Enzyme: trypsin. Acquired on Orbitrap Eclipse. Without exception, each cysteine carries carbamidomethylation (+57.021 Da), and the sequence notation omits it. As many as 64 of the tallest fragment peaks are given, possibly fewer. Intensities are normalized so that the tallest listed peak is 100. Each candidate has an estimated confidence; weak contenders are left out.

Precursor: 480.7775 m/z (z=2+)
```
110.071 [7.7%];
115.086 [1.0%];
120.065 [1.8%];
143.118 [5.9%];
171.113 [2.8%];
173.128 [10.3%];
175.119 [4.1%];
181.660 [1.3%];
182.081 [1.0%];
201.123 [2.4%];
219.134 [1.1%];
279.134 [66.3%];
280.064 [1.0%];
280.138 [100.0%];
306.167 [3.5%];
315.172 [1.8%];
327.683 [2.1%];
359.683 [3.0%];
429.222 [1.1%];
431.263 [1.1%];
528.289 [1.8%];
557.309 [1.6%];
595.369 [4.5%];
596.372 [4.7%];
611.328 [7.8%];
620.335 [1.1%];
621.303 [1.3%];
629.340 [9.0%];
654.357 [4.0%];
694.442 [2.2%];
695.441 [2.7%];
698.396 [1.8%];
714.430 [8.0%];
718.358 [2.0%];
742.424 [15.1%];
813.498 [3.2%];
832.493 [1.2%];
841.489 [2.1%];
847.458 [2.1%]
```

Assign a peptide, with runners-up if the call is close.
RANSVTLVT
Posterior probability: 99%

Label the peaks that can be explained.
120.065 y1 | 219.134 y2 | 429.222 b4 | 528.289 b5 | 629.340 b6 | 315.172 b6++ | 742.424 b7 | 841.489 b8 | 201.123 y2-H2O | 611.328 b6-H2O | 306.167 b6-H2O++ | 714.430 a7 | 813.498 a8

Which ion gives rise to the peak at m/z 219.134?
Ion y2 is the peak at m/z 219.134: the last 2 residues (VT), charge 1+.